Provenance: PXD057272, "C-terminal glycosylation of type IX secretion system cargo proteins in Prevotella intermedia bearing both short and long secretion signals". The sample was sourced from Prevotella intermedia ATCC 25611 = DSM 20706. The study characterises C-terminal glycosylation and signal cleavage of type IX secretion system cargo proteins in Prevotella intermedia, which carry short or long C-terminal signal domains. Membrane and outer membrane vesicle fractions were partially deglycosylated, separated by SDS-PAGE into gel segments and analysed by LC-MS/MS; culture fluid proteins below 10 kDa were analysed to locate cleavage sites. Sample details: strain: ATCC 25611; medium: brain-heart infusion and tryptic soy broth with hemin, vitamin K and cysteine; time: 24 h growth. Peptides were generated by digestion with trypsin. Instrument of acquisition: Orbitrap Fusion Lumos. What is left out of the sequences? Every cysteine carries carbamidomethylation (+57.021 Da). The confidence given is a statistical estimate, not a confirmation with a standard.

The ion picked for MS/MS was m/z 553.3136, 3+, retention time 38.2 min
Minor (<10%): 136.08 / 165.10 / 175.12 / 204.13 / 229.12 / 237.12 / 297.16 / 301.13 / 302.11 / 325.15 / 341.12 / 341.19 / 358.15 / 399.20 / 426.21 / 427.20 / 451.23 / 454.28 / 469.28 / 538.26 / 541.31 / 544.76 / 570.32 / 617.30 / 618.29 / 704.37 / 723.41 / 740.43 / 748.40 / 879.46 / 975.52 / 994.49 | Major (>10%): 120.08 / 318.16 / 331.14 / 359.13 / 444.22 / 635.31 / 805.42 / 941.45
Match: [+42.0106]-KNAITLGLTYSLGHK - 0.75
Measured neutral mass: 1656.919 Da
Marked peaks:
m/z 136.08: Imm-Y
m/z 341.19: y3
m/z 454.28: y4
m/z 469.28: b4
m/z 541.31: y5
m/z 570.32: b5
m/z 704.37: y6
m/z 723.41: b7-NH3
m/z 740.43: b7
m/z 805.42: y7
m/z 975.52: y9